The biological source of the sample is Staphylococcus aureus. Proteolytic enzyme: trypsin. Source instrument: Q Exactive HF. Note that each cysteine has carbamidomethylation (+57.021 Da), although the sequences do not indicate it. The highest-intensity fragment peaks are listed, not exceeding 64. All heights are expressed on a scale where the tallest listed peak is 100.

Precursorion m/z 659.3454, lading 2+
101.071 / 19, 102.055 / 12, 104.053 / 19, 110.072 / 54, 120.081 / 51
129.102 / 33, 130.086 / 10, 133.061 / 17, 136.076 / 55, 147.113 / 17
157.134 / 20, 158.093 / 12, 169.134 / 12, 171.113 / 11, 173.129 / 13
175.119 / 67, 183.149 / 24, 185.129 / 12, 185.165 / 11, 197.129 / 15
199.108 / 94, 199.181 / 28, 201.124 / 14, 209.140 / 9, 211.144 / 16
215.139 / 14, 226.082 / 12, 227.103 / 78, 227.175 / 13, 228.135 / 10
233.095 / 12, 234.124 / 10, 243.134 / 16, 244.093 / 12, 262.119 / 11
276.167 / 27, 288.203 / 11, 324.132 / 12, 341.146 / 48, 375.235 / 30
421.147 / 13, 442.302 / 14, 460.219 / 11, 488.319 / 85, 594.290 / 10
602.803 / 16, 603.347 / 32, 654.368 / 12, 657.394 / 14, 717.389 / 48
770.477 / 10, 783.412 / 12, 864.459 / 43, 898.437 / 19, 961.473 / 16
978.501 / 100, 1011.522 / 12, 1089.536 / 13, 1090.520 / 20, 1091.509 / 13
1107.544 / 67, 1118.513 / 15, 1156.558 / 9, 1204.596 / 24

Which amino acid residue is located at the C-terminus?
Arginine, R.

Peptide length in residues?
11 residues in total.

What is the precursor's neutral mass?
With 1.00728 as the proton mass, (m/z − 1.00728) × 2 = 1316.676 Da.

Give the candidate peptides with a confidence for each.
IPENFNDLSLR, probability 0.99

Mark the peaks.
102.055 is imm E | 120.081 is imm F | 158.093 is y1-NH3 | 173.129 is int(LS-CO) | 175.119 is y1 | 183.149 is a2 | 199.108 is int(PE-CO) | 201.124 is int(LS) | 211.144 is b2 | 226.082 is int(EN-H2O) | 227.103 is int(PE) | 234.124 is int(NF-CO) | 244.093 is int(EN) | 262.119 is int(NF) | 288.203 is y2 | 341.146 is int(PEN) | 375.235 is y3 | 488.319 is y4 | 594.290 is y10-NH3(2+) | 602.803 is y10(2+) | 603.347 is y5 | 717.389 is y6 | 864.459 is y7 | 961.473 is y8-NH3 | 978.501 is y8 | 1089.536 is y9-H2O | 1090.520 is y9-NH3 | 1107.544 is y9 | 1204.596 is y10